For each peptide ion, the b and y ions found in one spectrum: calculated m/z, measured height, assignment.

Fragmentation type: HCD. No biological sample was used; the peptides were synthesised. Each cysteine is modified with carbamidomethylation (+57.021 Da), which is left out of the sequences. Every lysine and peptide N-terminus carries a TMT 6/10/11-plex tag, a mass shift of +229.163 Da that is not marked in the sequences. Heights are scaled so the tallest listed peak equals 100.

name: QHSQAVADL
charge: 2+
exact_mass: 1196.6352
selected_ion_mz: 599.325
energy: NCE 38
mz: [132.102,247.129,355.693,358.229,391.211,440.746,476.264,495.288,533.778,582.320,710.378,781.415,880.484,1066.548]
rel_int: [3.0,6.0,79.0,7.0,100.0,10.0,2.0,13.0,3.0,11.0,8.0,14.0,3.0,2.0]
ann: ["y_1","y_2","b_4 2+","b_1","b_5 2+","b_6 2+","b_7 2+","b_2","b_8 2+","b_3","b_4","b_5","b_6","b_8"]

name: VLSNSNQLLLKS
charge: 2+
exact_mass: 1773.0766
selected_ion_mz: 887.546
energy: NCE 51
mz: [329.239,442.323,463.308,529.355,576.392,643.398,689.476,730.430,844.473,972.531,1085.615]
rel_int: [100.0,49.0,18.0,27.0,6.0,28.0,4.0,14.0,29.0,16.0,3.0]
ann: ["b_1","b_2","y_2","b_3","y_3","b_4","y_4","b_5","b_6","b_7","b_8"]

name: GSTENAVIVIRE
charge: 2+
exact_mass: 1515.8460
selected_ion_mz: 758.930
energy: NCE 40
mz: [148.060,287.192,304.162,374.224,417.246,475.271,516.314,604.314,629.398,685.404,718.357,728.466,789.394,799.504,888.462,913.547,1001.547,1042.589,1100.615,1143.637,1213.699,1230.669]
rel_int: [1.1,24.7,19.1,19.1,14.6,15.7,13.5,28.1,11.2,15.7,52.8,7.9,100.0,7.9,85.4,21.4,31.5,5.6,13.5,6.7,5.6,16.9]
ann: ["y_1","b_1","y_2","b_2","y_3","b_3","y_4","b_4","y_5","b_11 2+","b_5","y_6","b_6","y_7","b_7","y_8","b_8","y_9","b_9","y_10","b_10","y_11"]

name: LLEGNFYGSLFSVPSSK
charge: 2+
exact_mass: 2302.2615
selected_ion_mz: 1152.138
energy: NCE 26
mz: [343.254,376.276,456.338,463.308,550.340,585.381,642.402,647.393,746.461,756.445,833.493,903.514,980.561,1066.577,1093.646,1123.599,1180.677,1210.631,1237.699,1323.715,1400.762,1470.783,1547.831,1557.815,1656.883,1661.874,1718.895,1847.938,1961.022]
rel_int: [10.0,7.0,9.0,5.0,1.0,14.0,4.0,100.0,9.0,9.0,13.0,13.0,12.0,13.0,5.0,6.0,4.0,8.0,12.0,9.0,8.0,9.0,3.0,11.0,16.0,1.0,5.0,2.0,2.0]
ann: ["b_1","y_1","b_2","y_2","y_3","b_3","b_4","y_4","y_5","b_5","y_6","b_6","y_7","b_7","y_8","b_8","y_9","b_9","y_10","b_10","y_11","b_11","y_12","b_12","b_13","y_13","y_14","y_15","y_16"]

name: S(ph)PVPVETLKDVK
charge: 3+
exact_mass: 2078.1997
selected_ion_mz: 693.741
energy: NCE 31
mz: [376.276,397.169,474.318,475.344,530.860,581.384,590.371,593.290,645.905,695.440,743.966,745.425,789.411,793.500,802.939,842.026,947.629,1132.585,1161.761,1486.925]
rel_int: [29.0,78.0,7.0,36.0,6.0,16.0,13.0,16.0,9.0,3.0,100.0,3.0,2.0,5.0,7.0,55.0,5.0,4.0,2.0,6.0]
ann: ["y_1","b_1","y_4 2+","y_2","y_5 2+","y_6 2+","y_3","b_3","y_7 2+","y_8 2+","y_9 2+","b_9 2+","b_5","y_10 2+","b_10 2+","y_11 2+","y_4","b_8","y_6","y_9"]

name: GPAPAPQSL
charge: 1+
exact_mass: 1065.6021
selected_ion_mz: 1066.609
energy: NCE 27
mz: [287.192,384.244,444.245,455.282,515.282,552.334,612.335,623.371,683.372,720.424,780.425,848.483,935.515]
rel_int: [5.0,2.0,21.0,62.0,1.0,4.0,25.0,100.0,2.0,1.0,20.0,17.0,14.0]
ann: ["b_1","b_2","y_4","b_3","y_5","b_4","y_6","b_5","y_7","b_6","y_8","b_7","b_8"]

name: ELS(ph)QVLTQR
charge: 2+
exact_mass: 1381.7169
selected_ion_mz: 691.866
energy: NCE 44
mz: [175.119,303.178,359.213,404.225,472.297,517.309,616.378,744.436]
rel_int: [100.0,20.0,93.0,19.0,32.0,21.0,11.0,12.0]
ann: ["y_1","y_2","b_1","y_3","b_2","y_4","y_5","y_6"]